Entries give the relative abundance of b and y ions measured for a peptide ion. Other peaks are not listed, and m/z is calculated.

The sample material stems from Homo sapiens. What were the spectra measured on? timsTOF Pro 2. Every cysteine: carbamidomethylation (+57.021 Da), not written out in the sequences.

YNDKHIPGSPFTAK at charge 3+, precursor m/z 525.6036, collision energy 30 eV
> 282.163 / 529 = y5++
> 319.198 / 264 = y3
> 329.651 / 726 = b5++
> 354.190 / 281 = y7++
> 393.140 / 227 = b3
> 402.716 / 504 = y8++
> 463.230 / 315 = b8++
> 466.266 / 76 = y4
> 506.746 / 458 = b9++
> 521.235 / 319 = b4
> 527.788 / 462 = y10++
> 563.319 / 382 = y5
> 591.835 / 688 = y11++
> 649.349 / 348 = y12++
> 650.351 / 558 = y6
> 658.294 / 944 = b5
> 679.330 / 693 = b12++
> 706.370 / 483 = y13++
> 707.372 / 646 = y7
> 771.378 / 579 = b6
> 804.425 / 999 = y8
> 917.509 / 248 = y9
> 1012.485 / 403 = b9

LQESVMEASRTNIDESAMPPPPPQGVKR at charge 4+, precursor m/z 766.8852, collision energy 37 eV
> 371.193 / 581 = b3
> 391.238 / 42 = y7++
> 536.817 / 586 = y10++
> 602.337 / 591 = y11++
> 637.856 / 525 = y12++
> 730.364 / 216 = b13++
> 895.915 / 999 = b16++
> 931.433 / 328 = b17++
> 996.954 / 399 = b18++
> 1045.544 / 591 = y19++
> 1072.626 / 277 = y10
> 1203.667 / 338 = y11
> 1274.704 / 258 = y12

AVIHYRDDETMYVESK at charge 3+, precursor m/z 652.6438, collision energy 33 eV
> 363.187 / 373 = y3
> 421.256 / 249 = b4
> 485.741 / 541 = b8++
> 584.319 / 204 = b5
> 600.786 / 586 = b10++
> 625.319 / 346 = y5
> 666.306 / 400 = b11++
> 740.420 / 253 = b6
> 747.838 / 431 = b12++
> 756.360 / 204 = y6
> 768.338 / 431 = y12++
> 797.372 / 488 = b13++
> 836.867 / 999 = y13++
> 855.447 / 200 = b7
> 857.407 / 395 = y7
> 861.893 / 351 = b14++
> 893.409 / 746 = y14++
> 942.943 / 204 = y15++
> 986.450 / 213 = y8
> 1101.477 / 186 = y9

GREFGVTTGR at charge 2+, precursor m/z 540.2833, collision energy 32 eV
> 333.188 / 955 = y3
> 434.236 / 858 = y4
> 533.304 / 813 = y5
> 590.326 / 760 = y6
> 646.331 / 398 = b6
> 737.394 / 619 = y7
> 747.378 / 371 = b7
> 848.426 / 336 = b8
> 866.437 / 813 = y8
> 905.448 / 999 = b9

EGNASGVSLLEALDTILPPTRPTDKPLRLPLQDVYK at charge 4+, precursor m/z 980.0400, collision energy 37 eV
> 372.151 / 265 = b4
> 459.183 / 469 = b5
> 516.205 / 398 = b6
> 615.273 / 357 = b7
> 735.446 / 438 = y12++
> 815.389 / 122 = b9
> 928.473 / 229 = b10
> 975.551 / 999 = y8
> 1069.110 / 454 = y18++
> 1395.300 / 296 = y24++

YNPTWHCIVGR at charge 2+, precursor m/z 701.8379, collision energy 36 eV
> 232.140 / 145 = y2
> 278.114 / 139 = b2
> 331.209 / 158 = y3
> 375.166 / 45 = b3
> 444.293 / 465 = y4
> 476.214 / 180 = b4
> 604.324 / 451 = y5
> 662.293 / 34 = b5
> 741.382 / 999 = y6
> 799.352 / 134 = b6
> 927.462 / 512 = y7
> 959.383 / 67 = b7
> 1028.509 / 219 = y8
> 1072.467 / 80 = b8
> 1125.562 / 411 = y9
> 1171.535 / 30 = b9
> 1228.557 / 32 = b10
> 1239.605 / 87 = y10

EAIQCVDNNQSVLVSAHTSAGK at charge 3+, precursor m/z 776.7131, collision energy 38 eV
> 362.203 / 939 = y4
> 442.230 / 606 = b4
> 463.251 / 119 = y5
> 600.310 / 820 = y6
> 671.347 / 809 = y7
> 699.870 / 714 = y14++
> 758.379 / 749 = y8
> 857.448 / 999 = y9
> 863.940 / 642 = y17++
> 970.532 / 606 = y10
> 1064.526 / 547 = y20++

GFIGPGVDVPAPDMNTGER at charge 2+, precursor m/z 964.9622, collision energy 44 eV
> 361.183 / 669 = y3
> 375.203 / 271 = b4
> 462.231 / 349 = y4
> 472.255 / 165 = b5
> 529.277 / 882 = b6
> 576.274 / 466 = y5
> 628.345 / 999 = b7
> 707.314 / 437 = y6
> 743.372 / 504 = b8
> 822.341 / 359 = y7
> 842.441 / 543 = b9
> 919.394 / 344 = y8
> 990.431 / 616 = y9
> 1010.531 / 165 = b11
> 1087.484 / 757 = y10
> 1107.583 / 427 = b12
> 1186.552 / 267 = y11
> 1301.579 / 160 = y12
> 1400.647 / 184 = y13
> 1554.722 / 306 = y15

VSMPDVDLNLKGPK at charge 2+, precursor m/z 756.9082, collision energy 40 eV
> 542.366 / 763 = y5
> 656.409 / 674 = y6
> 769.493 / 528 = y7
> 884.520 / 674 = y8
> 983.588 / 438 = y9
> 1098.615 / 135 = y10
> 1195.668 / 999 = y11

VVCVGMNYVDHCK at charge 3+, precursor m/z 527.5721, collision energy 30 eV
> 307.143 / 589 = y2
> 359.175 / 905 = b3
> 444.202 / 589 = y3
> 458.243 / 539 = b4
> 468.206 / 862 = y7++
> 515.265 / 481 = b5
> 533.726 / 597 = y8++
> 559.229 / 999 = y4
> 562.237 / 805 = y9++
> 611.771 / 359 = y10++
> 646.305 / 72 = b6
> 658.298 / 941 = y5
> 691.786 / 783 = y11++
> 821.361 / 604 = y6
> 935.404 / 532 = y7
> 1066.444 / 417 = y8
> 1123.466 / 647 = y9
> 1222.534 / 597 = y10

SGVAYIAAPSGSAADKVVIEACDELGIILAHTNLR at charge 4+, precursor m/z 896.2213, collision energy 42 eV
> 244.129 / 326 = b3
> 315.166 / 256 = b4
> 402.246 / 256 = y3
> 412.741 / 329 = y7++
> 469.283 / 172 = y8++
> 478.230 / 519 = b5
> 503.294 / 274 = y4
> 525.825 / 545 = y9++
> 554.335 / 461 = y10++
> 591.314 / 541 = b6
> 610.877 / 351 = y11++
> 640.353 / 315 = y5
> 662.351 / 395 = b7
> 711.390 / 900 = y6
> 732.912 / 439 = y13++
> 733.388 / 490 = b8
> 824.474 / 146 = y7
> 848.446 / 410 = y15++
> 912.967 / 348 = y16++
> 937.558 / 227 = y8
> 969.509 / 318 = y17++
> 974.494 / 999 = b11
> 1019.044 / 267 = y18++
> 1050.642 / 95 = y9
> 1107.663 / 234 = y10
> 1190.139 / 289 = y21++
> 1203.600 / 176 = b14
> 1220.747 / 91 = y11
> 1225.657 / 256 = y22++
> 1261.176 / 212 = y23++
> 1349.790 / 198 = y12
> 1376.719 / 260 = y26++
> 1425.245 / 205 = y27++
> 1545.791 / 340 = b17